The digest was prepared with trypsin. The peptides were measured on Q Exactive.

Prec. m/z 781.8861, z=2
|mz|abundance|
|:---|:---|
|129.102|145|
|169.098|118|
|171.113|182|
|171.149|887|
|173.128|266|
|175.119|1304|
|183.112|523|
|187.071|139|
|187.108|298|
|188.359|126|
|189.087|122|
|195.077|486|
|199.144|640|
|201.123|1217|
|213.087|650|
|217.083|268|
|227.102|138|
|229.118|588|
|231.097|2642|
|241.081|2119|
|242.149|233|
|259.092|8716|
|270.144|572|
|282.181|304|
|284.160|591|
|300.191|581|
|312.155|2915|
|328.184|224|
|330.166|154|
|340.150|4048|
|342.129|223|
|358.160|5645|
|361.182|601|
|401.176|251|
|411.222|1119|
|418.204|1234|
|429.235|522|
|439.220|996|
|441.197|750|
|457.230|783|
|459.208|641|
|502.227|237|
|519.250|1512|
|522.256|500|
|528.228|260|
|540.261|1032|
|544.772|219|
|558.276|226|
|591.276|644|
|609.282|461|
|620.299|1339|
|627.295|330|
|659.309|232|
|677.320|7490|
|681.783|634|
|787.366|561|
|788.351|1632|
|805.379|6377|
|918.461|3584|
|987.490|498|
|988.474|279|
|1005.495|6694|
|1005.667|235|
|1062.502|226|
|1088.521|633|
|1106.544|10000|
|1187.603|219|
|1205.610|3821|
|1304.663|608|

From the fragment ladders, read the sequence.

The 2+ precursor at m/z 781.8861 corresponds to a neutral mass of 1561.758 Da.

y series, read from the C-terminus, beginning at water plus a proton (19.018):
y1 175.119: +156.101 = R
y? 361.182: +186.063 = a gap that fits W, or A + D, or E + G (order open)
y? 418.204: +57.022 = G
y? 519.250: +101.046 = T
y? 620.299: +101.049 = T
y? 677.320: +57.021 = G
y? 805.379: +128.059 = Q
y? 918.461: +113.082 = L/I
y? 1005.495: +87.034 = S
y? 1106.544: +101.049 = T
y? 1205.610: +99.066 = V
End of the y ladder to MH+: 357.15 = a stretch of undetermined residues

b series read N-terminus first; origin at a proton (1.007):
b2 259.092: +258.085 = tentatively E + E
b3 358.160: +99.068 = V
b4 457.230: +99.070 = V
b5 558.276: +101.046 = T

Putting the steps together: [258.085]VVTSLQGTTG[186.063]R. This is not a full sequence. Mass does not tell L from I, so L stands for either.

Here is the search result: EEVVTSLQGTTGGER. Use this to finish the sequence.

258.085 Da is EE, whose residues add up to 258.085.
186.063 Da is GE, whose residues add up to 186.064.
The peptide's calculated mass is 1561.758 Da.

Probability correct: 0.99
Assignments: 171.15 [int. VV-CO] | 173.13 [int. VT-CO] | 175.12 [y1] | 183.11 [int. VT-H2O] | 187.07 [int. GE] | 189.09 [int. TS] | 199.14 [int. VV] | 201.12 [int. VT] | 229.12 [int. EV] | 231.10 [a2] | 241.08 [b2-H2O] | 242.15 [int. LQ] | 259.09 [b2] | 282.18 [int. VVT-H2O] | 300.19 [int. VVT] | 328.18 [int. EVV] | 330.17 [a3] | 340.15 [b3-H2O] | 358.16 [b3] | 361.18 [y3] | 401.18 [y4-NH3] | 418.20 [y4] | 429.24 [a4] | 439.22 [b4-H2O] | 457.23 [b4] | 502.23 [y5-NH3] | 519.25 [y5] | 540.26 [b5-H2O] | 544.77 [y11-H2O++] | 558.28 [b5] | 620.30 [y6] | 627.30 [b6-H2O] | 659.31 [y7-H2O] | 677.32 [y7] | 787.37 [y8-H2O] | 788.35 [y8-NH3] | 805.38 [y8] | 918.46 [y9] | 987.49 [y10-H2O] | 988.47 [y10-NH3] | 1005.50 [y10] | 1106.54 [y11] | 1187.60 [y12-H2O] | 1205.61 [y12]